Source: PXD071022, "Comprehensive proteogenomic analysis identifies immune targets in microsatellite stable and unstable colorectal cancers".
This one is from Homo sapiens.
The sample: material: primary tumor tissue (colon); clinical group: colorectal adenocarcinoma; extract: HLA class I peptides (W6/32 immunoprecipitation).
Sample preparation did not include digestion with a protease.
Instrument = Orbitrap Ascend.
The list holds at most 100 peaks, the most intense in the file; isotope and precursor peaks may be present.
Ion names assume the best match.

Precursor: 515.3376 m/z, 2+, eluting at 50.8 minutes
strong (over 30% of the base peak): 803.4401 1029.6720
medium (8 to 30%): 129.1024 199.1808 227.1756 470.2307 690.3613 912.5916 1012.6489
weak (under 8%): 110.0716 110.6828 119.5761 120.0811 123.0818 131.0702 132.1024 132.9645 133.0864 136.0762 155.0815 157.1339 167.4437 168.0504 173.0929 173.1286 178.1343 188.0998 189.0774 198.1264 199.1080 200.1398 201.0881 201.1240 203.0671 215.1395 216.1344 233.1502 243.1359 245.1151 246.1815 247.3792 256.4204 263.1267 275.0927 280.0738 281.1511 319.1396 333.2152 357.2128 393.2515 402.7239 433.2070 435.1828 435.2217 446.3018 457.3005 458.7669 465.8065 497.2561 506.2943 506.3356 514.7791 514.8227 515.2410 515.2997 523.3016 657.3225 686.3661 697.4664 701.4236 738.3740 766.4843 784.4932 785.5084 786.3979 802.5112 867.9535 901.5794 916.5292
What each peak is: 246.1815 = y2; 333.2152 = y3; 446.3018 = y4; 802.5112 = y7; 901.5794 = y8; 697.4664 = b6; 784.4932 = b7; 912.5916 = b8; 215.1395 = y4-NH3++; 393.2515 = y7-NH3++; 766.4843 = b7-H2O; 506.3356 = precursor-H2O++; 1029.6720 = precursor
Best match: KVKDILSKV
Probability: 0.90
Also possible: none
Modifications: none | Calculated mass: 1028.6594 Da | Precursor mass error: +1.2 ppm | Cleavages seen: 6 of 8 | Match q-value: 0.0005 | Protein: Protein FAM98B (FAM98B, Q52LJ0) | Taxon: Homo sapiens | Residues whose order the peaks leave open: K3-I5